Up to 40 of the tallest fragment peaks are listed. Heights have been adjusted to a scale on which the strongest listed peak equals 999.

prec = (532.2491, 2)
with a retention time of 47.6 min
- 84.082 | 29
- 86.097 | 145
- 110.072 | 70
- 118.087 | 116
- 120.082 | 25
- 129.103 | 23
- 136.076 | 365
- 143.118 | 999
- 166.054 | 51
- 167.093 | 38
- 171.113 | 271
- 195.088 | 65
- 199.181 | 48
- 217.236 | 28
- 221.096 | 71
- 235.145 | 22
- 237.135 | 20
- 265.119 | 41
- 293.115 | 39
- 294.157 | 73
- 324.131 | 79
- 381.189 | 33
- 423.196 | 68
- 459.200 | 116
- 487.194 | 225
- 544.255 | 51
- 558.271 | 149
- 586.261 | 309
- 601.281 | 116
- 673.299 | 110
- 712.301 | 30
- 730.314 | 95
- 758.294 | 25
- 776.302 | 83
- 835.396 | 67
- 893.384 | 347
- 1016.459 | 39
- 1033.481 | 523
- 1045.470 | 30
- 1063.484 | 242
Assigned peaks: 118.09 y1 +V, 221.10 y2 +C, 544.26 y5 +HVS, 601.28 y6 +G, 730.31 y7 +E, 893.38 y8 +Y, 171.11 b2 +AV, 712.30 y7-H2O, 143.12 a2, 1063.48 precursor, 167.09 internal GH-CO, 195.09 internal GH, 237.14 internal HV, 265.12 internal YE-CO, 293.12 internal YE, 294.16 internal GHV, 324.13 internal EGH, 381.19 internal GHVS, 423.20 internal EGHV, 487.19 internal YEGH, 110.07 H immonium, 136.08 Y immonium
Proposed peptide: AVYEGHVSCV
Match probability: 99%
Modified residues: none | Calculated monoisotopic mass: 1062.4804 Da | Intensity explained: 65% | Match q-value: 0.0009 | Protein match: Myotrophin (MTPN, P58546) | Precursor neutral mass: 1062.484 Da

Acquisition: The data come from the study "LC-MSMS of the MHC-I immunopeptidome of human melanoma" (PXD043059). The sample was obtained from Homo sapiens. Sample conditions: extract: MHC class I immunoprecipitated peptides. Undigested sample; no protease applied. Acquisition instrument: orbitrap.